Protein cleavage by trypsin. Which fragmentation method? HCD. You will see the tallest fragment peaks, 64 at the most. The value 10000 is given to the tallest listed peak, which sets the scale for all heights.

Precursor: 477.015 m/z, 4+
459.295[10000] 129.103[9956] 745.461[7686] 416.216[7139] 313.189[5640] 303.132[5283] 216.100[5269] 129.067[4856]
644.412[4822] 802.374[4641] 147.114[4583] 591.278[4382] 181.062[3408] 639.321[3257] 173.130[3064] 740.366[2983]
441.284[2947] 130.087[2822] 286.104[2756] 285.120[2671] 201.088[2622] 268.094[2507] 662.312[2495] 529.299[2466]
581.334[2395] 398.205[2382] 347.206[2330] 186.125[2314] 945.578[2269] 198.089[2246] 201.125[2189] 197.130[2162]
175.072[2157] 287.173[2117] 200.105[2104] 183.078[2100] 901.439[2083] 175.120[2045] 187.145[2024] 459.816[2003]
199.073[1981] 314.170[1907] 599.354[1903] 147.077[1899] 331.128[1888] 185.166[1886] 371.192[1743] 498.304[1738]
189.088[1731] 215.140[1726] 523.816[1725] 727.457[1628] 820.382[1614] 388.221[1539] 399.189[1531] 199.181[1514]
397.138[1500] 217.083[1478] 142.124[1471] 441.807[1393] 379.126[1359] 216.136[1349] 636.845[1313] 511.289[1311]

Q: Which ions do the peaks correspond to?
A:
147.114	y1
459.295	y4
644.412	y6
745.461	y7
945.578	y9
523.816	y10^2+
581.334	y11^2+
175.072	b2
303.132	b3
416.216	b4
529.299	b5
129.103	y1-18
130.087	y1-17
441.284	y4-18
727.457	y7-18
636.845	y12-17^2+
285.120	b3-18
286.104	b3-17
398.205	b4-18
399.189	b4-17
511.289	b5-18
147.077	a2
388.221	a4
287.173	int. TGK
313.189	int. KPS
331.128	int. SQD

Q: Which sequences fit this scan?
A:
1. SSQLLSQDTSLTGKPSKK	99%

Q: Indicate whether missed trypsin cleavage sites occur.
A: Yes, 1: after K17.

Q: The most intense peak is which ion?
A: m/z 459.295: y4, the last 4 residues (PSKK), charge 1+.